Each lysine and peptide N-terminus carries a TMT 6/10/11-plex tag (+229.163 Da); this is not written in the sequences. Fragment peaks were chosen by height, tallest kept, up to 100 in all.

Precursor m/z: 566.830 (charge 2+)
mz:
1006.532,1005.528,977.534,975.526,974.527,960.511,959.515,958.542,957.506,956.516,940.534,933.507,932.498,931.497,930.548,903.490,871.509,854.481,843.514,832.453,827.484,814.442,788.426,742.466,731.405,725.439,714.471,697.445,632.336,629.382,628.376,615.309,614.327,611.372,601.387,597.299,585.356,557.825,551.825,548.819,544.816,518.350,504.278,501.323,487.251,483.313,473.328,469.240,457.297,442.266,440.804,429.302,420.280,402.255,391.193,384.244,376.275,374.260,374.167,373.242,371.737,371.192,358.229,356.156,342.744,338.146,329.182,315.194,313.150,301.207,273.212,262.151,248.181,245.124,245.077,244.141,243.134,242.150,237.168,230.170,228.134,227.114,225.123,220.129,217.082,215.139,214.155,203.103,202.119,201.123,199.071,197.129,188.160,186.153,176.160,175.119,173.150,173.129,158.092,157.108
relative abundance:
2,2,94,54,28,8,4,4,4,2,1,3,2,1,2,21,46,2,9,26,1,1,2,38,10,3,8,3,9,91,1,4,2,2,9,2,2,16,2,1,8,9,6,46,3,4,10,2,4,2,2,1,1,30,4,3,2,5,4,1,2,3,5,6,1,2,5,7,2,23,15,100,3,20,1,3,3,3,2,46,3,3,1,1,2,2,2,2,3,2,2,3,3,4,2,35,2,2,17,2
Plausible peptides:
- ATVQLESR (99%)
Modified residues: only the fixed ones
Monoisotopic mass: 1131.6451 Da
Bonds covered: 7 of 7
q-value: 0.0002
Source protein: Mitochondrial import inner membrane translocase subunit Tim21 (Dmel\CG7382, Q9VMR0)
Position in protein: 172-179
Protein's organism: Drosophila melanogaster
Measured neutral mass: 1131.645 Da
Order taken from the database: none
Assignments: 157.108 [y1-H2O] | 158.092 [y1-NH3] | 173.129 [int(TV-CO)] | 175.119 [y1] | 199.071 [int(ES-H2O)] | 201.123 [int(TV)] | 214.155 [int(QL-CO)] | 215.139 [int(LE-CO)] | 217.082 [int(ES)] | 225.123 [int(LE-H2O)] | 228.134 [int(VQ)] | 230.170 [intact tag] | 242.150 [int(QL)] | 243.134 [int(LE)] | 244.141 [y2-H2O] | 245.124 [y2-NH3] | 262.151 [y2] | 273.212 [a1] | 301.207 [b1] | 329.182 [int(TVQ)] | 371.192 [int(QLE)] | 374.167 [y3-NH3] | 374.260 [a2] | 384.244 [b2-H2O] | 391.193 [y3] | 402.255 [b2] | 442.266 [int(TVQL)] | 473.328 [a3] | 483.313 [b3-H2O] | 487.251 [y4-NH3] | 501.323 [b3] | 504.278 [y4] | 557.825 [p-H2O^2] | 601.387 [a4] | 611.372 [b4-H2O] | 614.327 [y5-H2O] | 615.309 [y5-NH3] | 629.382 [b4] | 632.336 [y5] | 714.471 [a5] | 725.439 [b5-NH3] | 731.405 [y6] | 742.466 [b5] | 814.442 [y7-H2O] | 832.453 [y7] | 843.514 [a6] | 854.481 [b6-NH3] | 871.509 [b6] | 930.548 [a7] | 940.534 [b7-H2O] | 958.542 [b7]

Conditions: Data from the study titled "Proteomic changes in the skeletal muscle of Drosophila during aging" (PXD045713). Origin (species): Drosophila melanogaster. Experimental condition: run type: fraction series; strain: w1118; material: thorax (skeletal muscle), male; mixed conditions: age 1 week and 8 weeks; fraction: 12. Proteins were subjected to digestion with trypsin. How were the spectra acquired? On Orbitrap Fusion, using HCD.